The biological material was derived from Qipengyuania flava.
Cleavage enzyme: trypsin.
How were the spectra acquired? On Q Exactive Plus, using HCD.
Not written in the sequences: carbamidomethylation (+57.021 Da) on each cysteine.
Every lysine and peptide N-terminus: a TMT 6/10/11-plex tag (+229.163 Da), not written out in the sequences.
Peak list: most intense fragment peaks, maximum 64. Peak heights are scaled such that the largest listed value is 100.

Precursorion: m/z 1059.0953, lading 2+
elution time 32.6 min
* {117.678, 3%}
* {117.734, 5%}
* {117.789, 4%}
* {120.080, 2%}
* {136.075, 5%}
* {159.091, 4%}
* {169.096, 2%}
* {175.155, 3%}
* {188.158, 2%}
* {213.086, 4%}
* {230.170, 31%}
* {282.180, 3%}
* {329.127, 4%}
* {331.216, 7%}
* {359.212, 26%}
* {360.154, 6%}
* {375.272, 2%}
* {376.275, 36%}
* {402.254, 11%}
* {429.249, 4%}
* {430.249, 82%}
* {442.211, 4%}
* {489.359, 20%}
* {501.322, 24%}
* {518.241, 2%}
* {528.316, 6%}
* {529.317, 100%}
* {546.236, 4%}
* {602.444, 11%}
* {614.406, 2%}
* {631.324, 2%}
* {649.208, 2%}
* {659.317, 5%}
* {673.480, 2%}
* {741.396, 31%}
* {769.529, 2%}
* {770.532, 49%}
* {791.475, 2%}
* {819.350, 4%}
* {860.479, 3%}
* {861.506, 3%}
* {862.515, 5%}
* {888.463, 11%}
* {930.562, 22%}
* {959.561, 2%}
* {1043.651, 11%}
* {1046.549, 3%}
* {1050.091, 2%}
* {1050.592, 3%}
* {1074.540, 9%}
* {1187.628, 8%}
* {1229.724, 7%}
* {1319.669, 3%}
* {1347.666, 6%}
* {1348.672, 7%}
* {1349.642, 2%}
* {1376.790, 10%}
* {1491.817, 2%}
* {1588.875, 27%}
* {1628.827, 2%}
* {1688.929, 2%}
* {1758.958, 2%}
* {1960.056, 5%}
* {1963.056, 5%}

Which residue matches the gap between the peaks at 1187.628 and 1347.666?
Taking the difference yields 160.038, in agreement with cysteine (C) with carbamidomethylation, residue mass 160.031.

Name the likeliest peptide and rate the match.
EAVPDFWLCPALLK
ID confidence: 99%

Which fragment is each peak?
376.275 → y1
489.359 → y2
602.444 → y3
673.480 → y4
770.532 → y5
930.562 → y6
1043.651 → y7
1229.724 → y8
1376.790 → y9
1491.817 → y10
1588.875 → y11
359.212 → b1
430.249 → b2
529.317 → b3
741.396 → b5
888.463 → b6
1074.540 → b7
1187.628 → b8
1347.666 → b9
1628.827 → b12
331.216 → a1
402.254 → a2
501.322 → a3
1046.549 → a7
1319.669 → a9
1050.091 → precursor-H2O++
169.096 → int PA
213.086 → int PD
282.180 → int PAL
329.127 → int CPA
360.154 → int PDF
442.211 → int LCPA
546.236 → int PDFW
659.317 → int PDFWL
819.350 → int PDFWLC
120.080 → imm(F)
159.091 → imm(W)
230.170 → whole tag
1050.592 → precursor-H2O++ isotope
1348.672 → b9 isotope

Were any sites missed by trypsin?
None.

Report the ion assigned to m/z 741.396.
The ion b5 accounts for m/z 741.396: the first 5 residues (EAVPD), charge 1+.